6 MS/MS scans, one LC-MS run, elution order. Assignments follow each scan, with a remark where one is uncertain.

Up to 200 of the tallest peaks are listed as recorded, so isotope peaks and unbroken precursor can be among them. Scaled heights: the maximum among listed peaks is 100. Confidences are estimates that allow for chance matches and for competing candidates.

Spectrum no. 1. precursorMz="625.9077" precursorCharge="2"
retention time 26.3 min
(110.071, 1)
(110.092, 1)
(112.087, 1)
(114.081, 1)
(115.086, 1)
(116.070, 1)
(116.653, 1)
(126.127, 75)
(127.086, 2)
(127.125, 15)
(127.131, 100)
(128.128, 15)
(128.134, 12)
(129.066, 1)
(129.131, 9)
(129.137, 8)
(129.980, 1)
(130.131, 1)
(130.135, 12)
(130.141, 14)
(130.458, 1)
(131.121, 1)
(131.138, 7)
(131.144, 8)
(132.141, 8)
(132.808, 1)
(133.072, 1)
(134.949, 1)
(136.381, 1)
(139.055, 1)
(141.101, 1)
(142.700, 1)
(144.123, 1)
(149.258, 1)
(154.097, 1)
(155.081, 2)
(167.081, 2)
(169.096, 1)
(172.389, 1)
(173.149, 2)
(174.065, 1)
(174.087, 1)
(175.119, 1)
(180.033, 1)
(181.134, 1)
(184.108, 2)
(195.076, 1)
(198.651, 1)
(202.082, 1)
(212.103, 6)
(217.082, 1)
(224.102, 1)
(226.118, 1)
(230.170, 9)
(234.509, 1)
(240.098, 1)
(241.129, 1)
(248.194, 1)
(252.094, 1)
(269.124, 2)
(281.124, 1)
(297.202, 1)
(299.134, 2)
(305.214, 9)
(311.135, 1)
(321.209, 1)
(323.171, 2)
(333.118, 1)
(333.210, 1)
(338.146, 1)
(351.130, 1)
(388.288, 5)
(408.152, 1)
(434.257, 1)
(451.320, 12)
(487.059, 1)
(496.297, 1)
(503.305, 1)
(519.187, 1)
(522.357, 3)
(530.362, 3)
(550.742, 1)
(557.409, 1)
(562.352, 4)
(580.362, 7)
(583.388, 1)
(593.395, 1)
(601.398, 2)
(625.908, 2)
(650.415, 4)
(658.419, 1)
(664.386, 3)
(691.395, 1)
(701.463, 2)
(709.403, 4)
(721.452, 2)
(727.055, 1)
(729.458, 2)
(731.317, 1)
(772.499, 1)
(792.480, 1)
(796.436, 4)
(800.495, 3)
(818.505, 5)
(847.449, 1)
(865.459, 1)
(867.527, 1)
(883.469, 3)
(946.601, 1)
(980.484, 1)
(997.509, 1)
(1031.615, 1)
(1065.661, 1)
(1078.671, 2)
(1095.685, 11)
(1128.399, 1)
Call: K(tmtpro)PAGAAK(tmtpro) (prob. 0.85) or something unlisted (prob. 0.15)
Molecular formula: C44[13C]14H101N11[15N]4O14
Share of listed intensity explained: 74%
Observed mass: 1249.801 Da
Marked peaks: 127.131 reporter ion, 126.127 reporter ion, 128.128 reporter ion, 127.125 reporter ion, 130.141 reporter ion, 451.320 y1, 130.135 reporter ion, 128.134 reporter ion, 129.131 reporter ion, 305.214 cleaved tag, 131.144 reporter ion, 129.137 reporter ion, 132.141 reporter ion, 131.138 reporter ion, 818.505 y6, 650.415 y4, 530.362 b2, 800.495 b6, 522.357 y2, 701.463 a5, 625.908 precursor^2, 601.398 b3, 721.452 y5, 729.458 b5, 658.419 b4, 772.499 a6, 593.395 y3, 130.131 reporter ion, 583.388 b3-H2O, 226.118 int. PAG

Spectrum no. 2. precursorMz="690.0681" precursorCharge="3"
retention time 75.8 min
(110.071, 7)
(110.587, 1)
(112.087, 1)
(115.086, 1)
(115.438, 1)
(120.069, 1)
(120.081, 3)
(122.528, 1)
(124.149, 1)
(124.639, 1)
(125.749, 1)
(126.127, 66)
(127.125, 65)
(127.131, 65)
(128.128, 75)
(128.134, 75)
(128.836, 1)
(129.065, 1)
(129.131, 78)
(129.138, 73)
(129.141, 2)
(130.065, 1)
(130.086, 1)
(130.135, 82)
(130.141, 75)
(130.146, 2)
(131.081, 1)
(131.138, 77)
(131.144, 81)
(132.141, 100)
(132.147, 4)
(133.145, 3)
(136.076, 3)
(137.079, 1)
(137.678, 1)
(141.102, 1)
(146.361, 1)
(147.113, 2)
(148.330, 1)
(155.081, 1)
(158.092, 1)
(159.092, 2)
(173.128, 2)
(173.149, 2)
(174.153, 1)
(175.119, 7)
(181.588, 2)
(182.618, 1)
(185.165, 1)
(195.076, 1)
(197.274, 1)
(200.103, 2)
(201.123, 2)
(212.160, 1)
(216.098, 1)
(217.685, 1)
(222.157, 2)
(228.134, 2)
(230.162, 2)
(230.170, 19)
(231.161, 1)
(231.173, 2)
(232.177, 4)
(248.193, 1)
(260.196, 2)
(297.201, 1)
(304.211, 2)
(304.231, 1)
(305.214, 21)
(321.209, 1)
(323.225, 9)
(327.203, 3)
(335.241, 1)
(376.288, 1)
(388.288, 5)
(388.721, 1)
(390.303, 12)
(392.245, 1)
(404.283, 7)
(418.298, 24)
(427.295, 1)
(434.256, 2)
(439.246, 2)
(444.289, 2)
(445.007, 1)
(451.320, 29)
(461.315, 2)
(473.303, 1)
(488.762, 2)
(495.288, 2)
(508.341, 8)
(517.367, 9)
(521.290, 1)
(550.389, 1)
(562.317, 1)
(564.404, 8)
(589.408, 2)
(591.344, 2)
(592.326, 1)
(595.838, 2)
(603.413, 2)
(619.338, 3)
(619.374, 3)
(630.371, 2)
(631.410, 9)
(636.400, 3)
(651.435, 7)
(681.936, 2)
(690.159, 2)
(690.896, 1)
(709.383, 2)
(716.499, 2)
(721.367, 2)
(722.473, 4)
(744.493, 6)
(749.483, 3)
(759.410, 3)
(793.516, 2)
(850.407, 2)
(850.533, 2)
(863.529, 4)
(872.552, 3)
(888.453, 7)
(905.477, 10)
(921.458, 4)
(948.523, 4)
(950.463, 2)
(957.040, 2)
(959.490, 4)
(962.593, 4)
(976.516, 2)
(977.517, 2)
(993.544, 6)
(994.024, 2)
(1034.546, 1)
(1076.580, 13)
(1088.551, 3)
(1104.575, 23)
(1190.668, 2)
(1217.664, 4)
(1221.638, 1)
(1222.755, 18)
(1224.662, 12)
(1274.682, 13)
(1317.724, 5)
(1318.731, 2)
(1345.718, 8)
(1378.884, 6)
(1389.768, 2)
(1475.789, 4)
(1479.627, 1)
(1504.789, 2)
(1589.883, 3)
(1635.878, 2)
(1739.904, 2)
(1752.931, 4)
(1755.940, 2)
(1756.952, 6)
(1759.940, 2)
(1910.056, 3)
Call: (tmtpro)-RWEEAQLGAASLK(tmtpro) selected as M+1 (prob. 0.99)
Molecular formula: C80[13C]14H153N21[15N]4O26
Share of listed intensity explained: 76%
Observed mass: 2067.182 Da (M+1 peak)
Marked peaks: 132.141 reporter ion, 130.135 reporter ion, 131.144 reporter ion, 129.131 reporter ion, 131.138 reporter ion, 130.141 reporter ion, 128.134 reporter ion, 128.128 reporter ion, 129.138 reporter ion, 126.127 reporter ion, 127.131 reporter ion, 127.125 reporter ion, 451.320 y1, 1104.575 b6, 305.214 cleaved tag, 1076.580 a6, 1274.682 b8, 905.477 b4, 564.404 y2, 1345.718 b9, 651.435 y3, 888.453 b4-NH3, 1317.724 a9, 948.523 a5, 132.147 reporter ion, 1217.664 b7, 959.490 b5-NH3, 722.473 y4, 133.145 reporter ion, 759.410 b3-NH3, 977.517 b5+i, 159.092 imm. W, 488.762 b5^2, 630.371 b2-NH3, 129.141 reporter ion, 850.533 y6, 976.516 b5, 200.103 int. GAA, 461.315 b1, 1318.731 a9+i, 793.516 y5, 130.146 reporter ion, 231.161 b1^2, 388.721 b3^2, 112.087 imm. R-NH3, 473.303 y7-H2O^2

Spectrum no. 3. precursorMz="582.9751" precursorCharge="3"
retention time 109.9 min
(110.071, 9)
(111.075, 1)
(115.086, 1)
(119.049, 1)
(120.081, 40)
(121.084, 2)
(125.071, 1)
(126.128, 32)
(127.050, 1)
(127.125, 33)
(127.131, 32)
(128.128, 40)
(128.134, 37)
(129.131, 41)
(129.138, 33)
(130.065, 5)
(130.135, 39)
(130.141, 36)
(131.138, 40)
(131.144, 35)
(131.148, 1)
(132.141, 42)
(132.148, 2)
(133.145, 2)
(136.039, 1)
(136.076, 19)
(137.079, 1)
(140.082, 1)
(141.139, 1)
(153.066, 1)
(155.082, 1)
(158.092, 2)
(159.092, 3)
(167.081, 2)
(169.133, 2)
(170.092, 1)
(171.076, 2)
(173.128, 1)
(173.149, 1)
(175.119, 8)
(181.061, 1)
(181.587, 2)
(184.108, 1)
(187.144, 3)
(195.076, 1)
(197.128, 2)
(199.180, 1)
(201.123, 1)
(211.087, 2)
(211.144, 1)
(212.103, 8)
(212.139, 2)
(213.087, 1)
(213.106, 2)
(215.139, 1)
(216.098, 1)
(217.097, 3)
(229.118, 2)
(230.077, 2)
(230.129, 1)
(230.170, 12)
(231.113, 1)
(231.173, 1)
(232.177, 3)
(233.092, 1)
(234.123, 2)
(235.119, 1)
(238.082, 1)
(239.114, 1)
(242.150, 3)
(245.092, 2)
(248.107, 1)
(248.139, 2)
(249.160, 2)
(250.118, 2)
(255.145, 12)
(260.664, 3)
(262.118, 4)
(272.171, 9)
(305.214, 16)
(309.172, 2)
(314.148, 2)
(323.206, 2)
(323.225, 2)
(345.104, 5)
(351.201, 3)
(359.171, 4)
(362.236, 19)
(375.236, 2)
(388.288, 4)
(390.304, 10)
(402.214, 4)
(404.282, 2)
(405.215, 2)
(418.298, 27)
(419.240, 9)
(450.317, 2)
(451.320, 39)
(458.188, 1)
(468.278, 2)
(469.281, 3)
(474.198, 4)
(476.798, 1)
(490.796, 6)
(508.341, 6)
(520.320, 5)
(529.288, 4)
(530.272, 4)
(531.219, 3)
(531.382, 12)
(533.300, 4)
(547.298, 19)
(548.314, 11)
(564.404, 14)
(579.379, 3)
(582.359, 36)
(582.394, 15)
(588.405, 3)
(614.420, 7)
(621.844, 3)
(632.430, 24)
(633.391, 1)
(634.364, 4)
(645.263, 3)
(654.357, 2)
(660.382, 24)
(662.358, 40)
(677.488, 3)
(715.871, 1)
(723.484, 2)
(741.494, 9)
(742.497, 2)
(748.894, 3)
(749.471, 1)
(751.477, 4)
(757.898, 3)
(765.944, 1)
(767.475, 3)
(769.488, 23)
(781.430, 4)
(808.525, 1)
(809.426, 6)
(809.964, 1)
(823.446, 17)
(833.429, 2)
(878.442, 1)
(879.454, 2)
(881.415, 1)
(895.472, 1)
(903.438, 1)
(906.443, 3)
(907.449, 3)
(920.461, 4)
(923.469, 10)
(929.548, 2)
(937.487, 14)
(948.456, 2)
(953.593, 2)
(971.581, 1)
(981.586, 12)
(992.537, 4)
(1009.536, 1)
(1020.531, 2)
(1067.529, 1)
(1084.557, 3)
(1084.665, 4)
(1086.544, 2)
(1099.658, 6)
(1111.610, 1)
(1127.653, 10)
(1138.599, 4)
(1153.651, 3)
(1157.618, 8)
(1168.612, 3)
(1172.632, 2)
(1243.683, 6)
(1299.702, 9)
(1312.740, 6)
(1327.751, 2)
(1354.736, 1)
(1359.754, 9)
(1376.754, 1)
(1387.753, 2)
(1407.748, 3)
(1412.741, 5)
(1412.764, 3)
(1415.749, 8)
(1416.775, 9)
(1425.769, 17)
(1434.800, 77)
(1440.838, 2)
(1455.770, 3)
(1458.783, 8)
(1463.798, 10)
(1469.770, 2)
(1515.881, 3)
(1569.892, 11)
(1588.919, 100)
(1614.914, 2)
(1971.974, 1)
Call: (tmtpro)-GWNFNYLQFPR selected as M+1 (prob. 0.99)
Molecular formula: C78[13C]7H117N19[15N]2O19
Share of listed intensity explained: 49%
Observed mass: 1745.903 Da (M+1 peak)
Marked peaks: 132.141 reporter ion, 129.131 reporter ion, 131.138 reporter ion, 128.128 reporter ion, 662.358 b3, 120.081 imm. F, 130.135 reporter ion, 128.134 reporter ion, 130.141 reporter ion, 131.144 reporter ion, 129.138 reporter ion, 127.125 reporter ion, 126.128 reporter ion, 127.131 reporter ion, 660.382 y5, 547.298 y4, 136.076 imm. Y, 362.236 b1, 823.446 y6, 305.214 cleaved tag, 937.487 y7, 255.145 y2-NH3, 548.314 b2, 923.469 b5, 419.240 y3, 272.171 y2, 175.119 y1, 809.426 b4, 520.320 a2, 529.288 y4-H2O, 530.272 y4-NH3, 402.214 y3-NH3, 920.461 y7-NH3, 781.430 a4, 634.364 a3, 159.092 imm. W, 907.449 b5-NH3+i, 906.443 b5-NH3, 1084.557 y8, 121.084 imm. F+i, 405.215 int. YLQ, 158.092 y1-NH3, 132.148 reporter ion, 133.145 reporter ion, 1067.529 y8-NH3, 137.079 imm. Y+i, 895.472 a5, 131.148 reporter ion

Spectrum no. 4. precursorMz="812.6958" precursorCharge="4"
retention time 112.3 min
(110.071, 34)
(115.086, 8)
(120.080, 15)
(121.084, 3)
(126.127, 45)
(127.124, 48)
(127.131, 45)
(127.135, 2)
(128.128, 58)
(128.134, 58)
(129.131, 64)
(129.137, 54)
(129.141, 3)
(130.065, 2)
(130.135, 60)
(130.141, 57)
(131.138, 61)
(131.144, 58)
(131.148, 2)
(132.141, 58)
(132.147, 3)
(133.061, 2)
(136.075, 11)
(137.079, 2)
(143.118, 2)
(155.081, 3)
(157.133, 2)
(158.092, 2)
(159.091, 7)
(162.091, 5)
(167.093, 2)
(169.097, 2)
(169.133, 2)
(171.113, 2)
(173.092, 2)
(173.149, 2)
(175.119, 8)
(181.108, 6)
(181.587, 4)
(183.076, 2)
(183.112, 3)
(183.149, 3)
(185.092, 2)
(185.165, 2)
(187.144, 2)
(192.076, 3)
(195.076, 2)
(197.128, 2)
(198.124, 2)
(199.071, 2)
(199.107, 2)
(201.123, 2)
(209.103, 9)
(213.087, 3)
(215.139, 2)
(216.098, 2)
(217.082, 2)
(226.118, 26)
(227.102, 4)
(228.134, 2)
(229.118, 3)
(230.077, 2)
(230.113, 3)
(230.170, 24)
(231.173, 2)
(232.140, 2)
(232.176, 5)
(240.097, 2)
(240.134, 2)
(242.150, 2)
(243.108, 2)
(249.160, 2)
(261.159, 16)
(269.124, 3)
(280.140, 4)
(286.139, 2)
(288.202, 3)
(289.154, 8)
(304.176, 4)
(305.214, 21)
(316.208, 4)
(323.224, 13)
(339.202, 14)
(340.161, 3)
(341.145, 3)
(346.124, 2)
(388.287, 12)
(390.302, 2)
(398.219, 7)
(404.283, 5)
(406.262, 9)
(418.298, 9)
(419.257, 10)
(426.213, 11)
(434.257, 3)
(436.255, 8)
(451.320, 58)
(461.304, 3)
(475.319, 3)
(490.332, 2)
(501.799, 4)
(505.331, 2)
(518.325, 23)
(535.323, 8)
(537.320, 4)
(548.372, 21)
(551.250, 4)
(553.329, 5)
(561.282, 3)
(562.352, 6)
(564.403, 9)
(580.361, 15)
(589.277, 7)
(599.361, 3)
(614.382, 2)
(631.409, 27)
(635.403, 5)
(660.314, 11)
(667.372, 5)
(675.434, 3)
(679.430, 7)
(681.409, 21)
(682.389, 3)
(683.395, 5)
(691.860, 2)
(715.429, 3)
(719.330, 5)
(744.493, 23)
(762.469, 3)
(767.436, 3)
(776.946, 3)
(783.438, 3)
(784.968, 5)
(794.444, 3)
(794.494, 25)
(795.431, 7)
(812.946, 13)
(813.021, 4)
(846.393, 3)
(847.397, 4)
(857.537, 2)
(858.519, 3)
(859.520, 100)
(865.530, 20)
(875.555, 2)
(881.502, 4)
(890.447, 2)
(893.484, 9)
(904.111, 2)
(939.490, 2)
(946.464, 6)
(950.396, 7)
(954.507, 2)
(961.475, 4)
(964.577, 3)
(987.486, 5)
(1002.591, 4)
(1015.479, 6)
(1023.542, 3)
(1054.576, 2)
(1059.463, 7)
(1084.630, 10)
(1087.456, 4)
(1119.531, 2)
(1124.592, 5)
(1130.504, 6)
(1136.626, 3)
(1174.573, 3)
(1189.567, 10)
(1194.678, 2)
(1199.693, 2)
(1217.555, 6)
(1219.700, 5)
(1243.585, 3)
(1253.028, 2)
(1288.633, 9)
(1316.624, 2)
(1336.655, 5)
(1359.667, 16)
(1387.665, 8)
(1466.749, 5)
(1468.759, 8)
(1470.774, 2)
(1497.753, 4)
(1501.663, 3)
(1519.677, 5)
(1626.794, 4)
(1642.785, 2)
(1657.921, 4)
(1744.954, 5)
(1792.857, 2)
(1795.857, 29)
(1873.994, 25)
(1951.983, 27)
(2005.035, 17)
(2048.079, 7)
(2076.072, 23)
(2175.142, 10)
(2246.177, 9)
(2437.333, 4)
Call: no confident match
Observed mass: 3246.754 Da

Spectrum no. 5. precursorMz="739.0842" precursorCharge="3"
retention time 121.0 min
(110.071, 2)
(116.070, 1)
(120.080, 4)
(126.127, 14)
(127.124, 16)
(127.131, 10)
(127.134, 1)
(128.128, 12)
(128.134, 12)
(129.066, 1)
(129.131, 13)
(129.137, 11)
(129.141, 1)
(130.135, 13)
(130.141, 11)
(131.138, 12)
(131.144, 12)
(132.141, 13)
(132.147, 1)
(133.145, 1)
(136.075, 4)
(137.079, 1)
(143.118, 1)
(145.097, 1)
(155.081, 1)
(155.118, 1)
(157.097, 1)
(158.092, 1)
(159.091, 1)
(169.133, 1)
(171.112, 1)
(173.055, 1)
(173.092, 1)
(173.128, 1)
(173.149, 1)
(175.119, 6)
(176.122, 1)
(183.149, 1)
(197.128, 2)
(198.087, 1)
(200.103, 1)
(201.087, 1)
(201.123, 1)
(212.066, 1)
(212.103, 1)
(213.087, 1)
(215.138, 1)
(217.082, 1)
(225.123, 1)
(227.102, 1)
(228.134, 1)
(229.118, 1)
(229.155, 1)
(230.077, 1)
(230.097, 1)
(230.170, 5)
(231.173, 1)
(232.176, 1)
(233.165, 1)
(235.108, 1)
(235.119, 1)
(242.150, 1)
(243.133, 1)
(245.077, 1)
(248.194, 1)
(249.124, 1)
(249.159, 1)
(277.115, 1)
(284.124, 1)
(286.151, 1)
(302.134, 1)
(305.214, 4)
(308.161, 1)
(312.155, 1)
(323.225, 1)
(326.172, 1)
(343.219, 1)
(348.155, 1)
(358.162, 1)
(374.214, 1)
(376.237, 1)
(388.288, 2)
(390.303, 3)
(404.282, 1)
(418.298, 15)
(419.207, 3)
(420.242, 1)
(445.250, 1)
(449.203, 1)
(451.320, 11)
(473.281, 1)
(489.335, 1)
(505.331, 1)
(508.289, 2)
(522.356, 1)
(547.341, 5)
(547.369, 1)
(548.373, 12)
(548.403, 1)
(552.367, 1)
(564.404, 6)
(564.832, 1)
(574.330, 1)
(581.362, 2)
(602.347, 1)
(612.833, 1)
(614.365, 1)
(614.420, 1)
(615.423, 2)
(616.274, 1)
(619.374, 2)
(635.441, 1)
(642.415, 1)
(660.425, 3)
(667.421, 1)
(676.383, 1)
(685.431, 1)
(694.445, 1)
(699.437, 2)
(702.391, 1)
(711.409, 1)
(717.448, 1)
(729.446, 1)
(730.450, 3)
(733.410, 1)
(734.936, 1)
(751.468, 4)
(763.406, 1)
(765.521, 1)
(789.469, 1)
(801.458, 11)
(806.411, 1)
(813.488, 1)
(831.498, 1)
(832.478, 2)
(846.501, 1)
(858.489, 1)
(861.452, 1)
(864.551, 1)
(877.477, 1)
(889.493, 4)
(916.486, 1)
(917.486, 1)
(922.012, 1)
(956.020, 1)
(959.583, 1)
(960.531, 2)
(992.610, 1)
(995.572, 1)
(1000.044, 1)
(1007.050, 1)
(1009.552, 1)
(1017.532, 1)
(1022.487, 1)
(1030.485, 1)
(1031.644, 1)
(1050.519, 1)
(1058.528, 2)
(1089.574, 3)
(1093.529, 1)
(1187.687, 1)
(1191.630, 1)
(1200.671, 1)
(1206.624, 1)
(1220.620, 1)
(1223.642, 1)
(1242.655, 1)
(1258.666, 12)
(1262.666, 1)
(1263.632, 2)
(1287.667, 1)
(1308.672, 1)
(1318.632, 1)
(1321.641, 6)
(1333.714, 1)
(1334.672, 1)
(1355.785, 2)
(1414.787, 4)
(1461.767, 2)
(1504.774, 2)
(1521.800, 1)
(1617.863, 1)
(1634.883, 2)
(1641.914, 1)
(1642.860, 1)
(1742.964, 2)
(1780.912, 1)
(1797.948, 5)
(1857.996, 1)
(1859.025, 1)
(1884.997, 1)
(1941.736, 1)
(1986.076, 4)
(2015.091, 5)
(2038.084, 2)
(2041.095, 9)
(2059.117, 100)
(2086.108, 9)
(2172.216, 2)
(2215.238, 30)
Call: (tmtpro)-LYIGLAGLATDVQTVAQR with a sodium ion in place of a proton (+21.982 Da) (unlocalised) (prob. 0.90)
Observed mass: 2214.231 Da
Marked peaks: 2215.238 precursor, 127.124 reporter ion, 418.298 b1, 126.127 reporter ion, 130.135 reporter ion, 129.131 reporter ion, 132.141 reporter ion, 128.134 reporter ion, 131.144 reporter ion, 131.138 reporter ion, 128.128 reporter ion, 129.137 reporter ion, 130.141 reporter ion, 801.458 y7, 127.131 reporter ion, 175.119 y1, 1797.948 y17, 305.214 cleaved tag, 751.468 b4, 136.075 imm. Y, 1414.787 b11, 390.303 a1, 1504.774 y15-NH3, 581.362 b2, 1263.632 y12-NH3, 1742.964 b14, 1634.883 y16, 1521.800 y15, 864.551 b5, 1641.914 b13, 1223.642 y11, 992.610 b7, 733.410 precursor-NH3^3, 137.079 imm. Y+i, 574.330 y5, 1093.529 y10-NH3, 158.092 y1-NH3, 702.391 y6, 129.141 reporter ion, 286.151 y2-NH3, 694.445 b3, 374.214 y3, 1022.487 y9-NH3, 127.134 reporter ion, 1780.912 y17-NH3, 1334.672 y13-NH3, 473.281 y4, 242.150 int. GLA, 176.122 y1+i, 132.147 reporter ion, 1617.863 y16-NH3, 133.145 reporter ion

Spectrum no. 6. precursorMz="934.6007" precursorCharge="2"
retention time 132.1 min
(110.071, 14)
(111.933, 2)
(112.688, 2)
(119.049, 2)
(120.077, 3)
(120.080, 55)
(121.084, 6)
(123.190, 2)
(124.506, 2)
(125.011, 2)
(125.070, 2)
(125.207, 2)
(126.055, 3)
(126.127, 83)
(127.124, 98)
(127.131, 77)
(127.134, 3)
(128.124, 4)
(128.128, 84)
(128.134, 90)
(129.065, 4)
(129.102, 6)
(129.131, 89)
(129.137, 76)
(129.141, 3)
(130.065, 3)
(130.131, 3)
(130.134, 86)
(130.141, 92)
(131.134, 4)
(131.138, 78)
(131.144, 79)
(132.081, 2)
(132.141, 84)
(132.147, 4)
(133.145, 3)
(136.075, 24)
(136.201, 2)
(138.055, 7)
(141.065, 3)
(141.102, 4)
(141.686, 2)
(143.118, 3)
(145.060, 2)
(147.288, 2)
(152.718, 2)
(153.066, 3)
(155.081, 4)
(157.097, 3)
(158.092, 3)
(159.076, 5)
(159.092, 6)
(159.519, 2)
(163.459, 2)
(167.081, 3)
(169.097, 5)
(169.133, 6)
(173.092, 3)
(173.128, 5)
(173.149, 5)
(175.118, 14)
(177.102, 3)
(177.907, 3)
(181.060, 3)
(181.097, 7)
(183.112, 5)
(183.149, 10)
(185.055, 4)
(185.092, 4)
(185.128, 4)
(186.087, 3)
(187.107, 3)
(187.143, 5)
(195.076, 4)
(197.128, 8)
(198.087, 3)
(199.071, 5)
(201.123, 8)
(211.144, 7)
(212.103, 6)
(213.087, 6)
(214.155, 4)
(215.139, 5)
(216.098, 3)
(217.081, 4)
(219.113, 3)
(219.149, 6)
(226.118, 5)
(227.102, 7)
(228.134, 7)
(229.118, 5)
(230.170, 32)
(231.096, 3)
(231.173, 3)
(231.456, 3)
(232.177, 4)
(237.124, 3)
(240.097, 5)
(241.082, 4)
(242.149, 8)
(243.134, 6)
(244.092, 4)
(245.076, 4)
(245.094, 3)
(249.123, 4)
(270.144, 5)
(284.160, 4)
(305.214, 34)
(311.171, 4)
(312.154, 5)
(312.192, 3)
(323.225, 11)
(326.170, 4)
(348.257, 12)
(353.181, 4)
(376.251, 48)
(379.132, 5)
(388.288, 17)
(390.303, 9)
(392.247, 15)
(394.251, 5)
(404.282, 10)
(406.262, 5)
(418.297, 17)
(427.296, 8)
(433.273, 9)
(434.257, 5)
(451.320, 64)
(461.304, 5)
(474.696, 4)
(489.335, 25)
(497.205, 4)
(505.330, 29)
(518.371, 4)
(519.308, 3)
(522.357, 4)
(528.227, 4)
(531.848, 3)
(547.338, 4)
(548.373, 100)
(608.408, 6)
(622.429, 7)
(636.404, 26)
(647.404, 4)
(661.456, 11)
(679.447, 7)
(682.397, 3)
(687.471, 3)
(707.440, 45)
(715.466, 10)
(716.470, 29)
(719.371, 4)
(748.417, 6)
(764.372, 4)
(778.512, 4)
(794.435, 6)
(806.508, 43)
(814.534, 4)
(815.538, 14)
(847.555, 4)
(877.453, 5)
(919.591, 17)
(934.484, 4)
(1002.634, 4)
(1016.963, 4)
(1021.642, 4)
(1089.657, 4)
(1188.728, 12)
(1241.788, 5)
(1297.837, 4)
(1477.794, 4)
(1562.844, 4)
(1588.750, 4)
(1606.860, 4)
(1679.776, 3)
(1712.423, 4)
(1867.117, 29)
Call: (tmtpro)-AIFAVLTSVLPK(tmtpro) selected as M+1 (prob. 0.99)
Molecular formula: C77[13C]14H153N15[15N]4O21
Share of listed intensity explained: 69%
Observed mass: 1867.187 Da (M+1 peak)
Marked peaks: 548.373 y2, 127.124 reporter ion, 130.141 reporter ion, 128.134 reporter ion, 129.131 reporter ion, 130.134 reporter ion, 132.141 reporter ion, 128.128 reporter ion, 126.127 reporter ion, 131.144 reporter ion, 131.138 reporter ion, 127.131 reporter ion, 129.137 reporter ion, 451.320 y1, 120.080 imm. F, 376.251 b1, 707.440 b4, 806.508 b5, 305.214 cleaved tag, 636.404 b3, 489.335 b2, 919.591 b6, 348.257 a1, 1188.728 b9-H2O, 661.456 y3, 183.149 int. LP-CO, 197.128 int. LT-H2O, 679.447 a4, 211.144 int. LP, 121.084 imm. F+i, 608.408 a3, 169.097 int. SV-H2O, 215.139 int. LT, 187.143 int. LT-CO, 128.124 reporter ion, 131.134 reporter ion, 1002.634 b7-H2O, 132.147 reporter ion, 1089.657 b8-H2O, 847.555 y5, 778.512 a5, 129.141 reporter ion, 127.134 reporter ion, 219.113 int. FA, 133.145 reporter ion, 130.131 reporter ion, 187.107 int. SV

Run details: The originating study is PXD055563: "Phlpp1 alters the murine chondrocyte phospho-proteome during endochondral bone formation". The biological material was derived from Mus musculus. The sample: material: chondrocytes; extract: total protein (unenriched); fraction: 08. enzyme=trypsin. MS used: Orbitrap Fusion Lumos.